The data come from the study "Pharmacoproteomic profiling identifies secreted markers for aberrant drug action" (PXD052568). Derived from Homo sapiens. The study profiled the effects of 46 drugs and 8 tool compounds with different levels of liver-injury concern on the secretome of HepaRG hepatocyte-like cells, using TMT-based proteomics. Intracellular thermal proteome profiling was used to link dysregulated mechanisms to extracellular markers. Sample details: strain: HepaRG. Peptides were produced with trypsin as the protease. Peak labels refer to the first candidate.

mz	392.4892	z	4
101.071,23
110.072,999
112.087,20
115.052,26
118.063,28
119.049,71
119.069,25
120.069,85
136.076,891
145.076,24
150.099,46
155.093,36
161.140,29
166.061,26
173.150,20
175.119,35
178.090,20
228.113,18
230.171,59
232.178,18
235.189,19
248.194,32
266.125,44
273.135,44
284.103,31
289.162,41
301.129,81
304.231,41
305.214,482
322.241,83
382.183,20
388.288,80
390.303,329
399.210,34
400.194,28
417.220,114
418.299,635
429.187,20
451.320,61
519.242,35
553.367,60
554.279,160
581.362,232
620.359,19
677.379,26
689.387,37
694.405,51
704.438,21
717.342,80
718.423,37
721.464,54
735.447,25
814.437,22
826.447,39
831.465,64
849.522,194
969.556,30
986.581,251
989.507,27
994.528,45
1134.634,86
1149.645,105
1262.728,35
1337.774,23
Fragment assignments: 451.320 y1, 721.464 y3, 849.522 y4, 986.581 y5, 1149.645 y6, 418.299 b1, 581.362 b2, 718.423 b3, 704.438 y3-NH3, 969.556 y5-NH3, 390.303 a1, 553.367 a2, 266.125 internal-HQ, 273.135 internal-YH-CO, 301.129 internal-YH, 399.210 internal-QNR, 429.187 internal-YHQ, 101.071 immonium Q, 110.072 immonium H, 112.087 immonium R-NH3, 136.076 immonium Y, 305.214 tag ion
Interpretation: (+304.21)-IYHQNRK(+304.21) [0.99]
Modified residues: a TMTpro tag on the N-terminus and a TMTpro tag on K7
Elemental formula: C58[13C]14H117N17[15N]4O17
Precursor error: -0.7 ppm
Intensity explained: 72%
Backbone bonds with an ion: 5 of 6
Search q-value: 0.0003
Precursor neutral mass: 1565.928 Da
Order taken from the database: N5-R6